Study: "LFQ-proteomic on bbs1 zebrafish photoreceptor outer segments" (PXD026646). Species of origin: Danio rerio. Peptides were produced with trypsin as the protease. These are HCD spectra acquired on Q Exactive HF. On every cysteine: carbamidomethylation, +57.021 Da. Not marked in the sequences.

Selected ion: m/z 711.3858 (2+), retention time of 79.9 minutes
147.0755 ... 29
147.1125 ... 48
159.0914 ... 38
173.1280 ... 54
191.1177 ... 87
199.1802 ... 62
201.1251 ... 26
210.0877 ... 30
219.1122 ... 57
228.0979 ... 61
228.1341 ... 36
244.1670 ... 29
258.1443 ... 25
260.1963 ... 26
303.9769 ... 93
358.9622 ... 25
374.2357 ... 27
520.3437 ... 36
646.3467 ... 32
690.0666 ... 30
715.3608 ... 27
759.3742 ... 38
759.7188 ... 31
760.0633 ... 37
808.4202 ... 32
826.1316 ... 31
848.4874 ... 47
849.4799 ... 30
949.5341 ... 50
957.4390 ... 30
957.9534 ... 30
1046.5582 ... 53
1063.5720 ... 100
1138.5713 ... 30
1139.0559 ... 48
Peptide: ASSLNTNDVFLLK, probability 99%
Modified residues: none
Formula: C63H104N16O21
Calculated mass: 1420.7562 Da
Precursor error: +0.6 ppm
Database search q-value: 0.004
Observed mass: 1420.757 Da
Annotation: y1 at 147.1125, b3-H2O at 228.0979, y2 at 260.1963, y4 at 520.3437, y7 at 848.4874, y8 at 949.5341, y9-NH3 at 1046.5582, y9 at 1063.5720